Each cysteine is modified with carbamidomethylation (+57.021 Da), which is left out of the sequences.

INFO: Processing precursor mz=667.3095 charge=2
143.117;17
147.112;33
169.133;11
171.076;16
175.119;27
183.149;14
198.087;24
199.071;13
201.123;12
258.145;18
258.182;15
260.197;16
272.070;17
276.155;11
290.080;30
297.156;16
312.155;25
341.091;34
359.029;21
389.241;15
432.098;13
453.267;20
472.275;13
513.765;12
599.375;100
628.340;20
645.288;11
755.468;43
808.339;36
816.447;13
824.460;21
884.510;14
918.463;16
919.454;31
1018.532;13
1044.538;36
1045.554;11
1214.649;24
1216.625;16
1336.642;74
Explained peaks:
m/z 147.11: y1 +K
m/z 276.16: y2 +E
m/z 389.24: y3 +L
m/z 599.38: y5 +PL
m/z 755.47: y6 +K[Formyl]
m/z 884.51: y7 +E
m/z 1044.54: y8 +C
m/z 290.08: b2 +EC
m/z 258.15: y2-H2O
m/z 513.77: y8-H2O++
m/z 272.07: b2-H2O
m/z 432.10: b3-H2O
m/z 453.27: int PLLE
Possible identities:
1. ECCEK[Formyl]PLLEK, 90%
Calculated mass: 1332.6054 Da
Mass error: -0.7 ppm
Intensity explained: 39%
Protein: Albumin (ALB, P02768)
Order not shown by the fragments: E1-C2, P6-L7

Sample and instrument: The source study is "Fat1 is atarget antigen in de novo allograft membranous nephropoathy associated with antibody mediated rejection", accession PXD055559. Sample origin: Homo sapiens. The sample: material: kidney allograft glomeruli (laser-microdissected, FFPE). The protease here was trypsin. Run on Q Exactive.